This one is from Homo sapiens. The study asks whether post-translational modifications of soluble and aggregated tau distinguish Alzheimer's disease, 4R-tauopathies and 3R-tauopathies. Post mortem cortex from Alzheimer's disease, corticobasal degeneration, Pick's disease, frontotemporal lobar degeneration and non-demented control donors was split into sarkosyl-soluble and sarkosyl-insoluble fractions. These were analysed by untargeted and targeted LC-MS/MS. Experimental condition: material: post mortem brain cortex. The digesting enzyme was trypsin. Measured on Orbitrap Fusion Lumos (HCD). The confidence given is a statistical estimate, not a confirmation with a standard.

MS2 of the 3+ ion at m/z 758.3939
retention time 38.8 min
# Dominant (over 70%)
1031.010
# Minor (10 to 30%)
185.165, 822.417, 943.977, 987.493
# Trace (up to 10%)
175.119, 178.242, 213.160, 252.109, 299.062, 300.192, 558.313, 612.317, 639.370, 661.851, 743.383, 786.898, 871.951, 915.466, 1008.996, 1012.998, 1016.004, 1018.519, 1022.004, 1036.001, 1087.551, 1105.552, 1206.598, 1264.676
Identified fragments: {"y1": 175.12, "a2": 185.17, "b2": 213.16, "b3": 300.19, "y10^2": 612.32, "y11^2": 661.85, "y12^2": 743.38, "y13^2": 786.90, "y14^2": 822.42, "y15^2": 871.95, "y16^2": 915.47, "y17^2": 943.98, "y18^2": 987.49, "y8-NH3": 1018.52, "y19-H2O^2": 1022.00, "y19^2": 1031.01, "y20^2": 1087.55, "y9-NH3": 1105.55, "y10-NH3": 1206.60}
Candidates:
1. VISSGSVASYVTSPQGFQFRR (confidence 0.99)
PTMs: none
Formula: C101H157N29O31
Theoretical neutral mass: 2272.1600 Da
Error: -0.1 ppm
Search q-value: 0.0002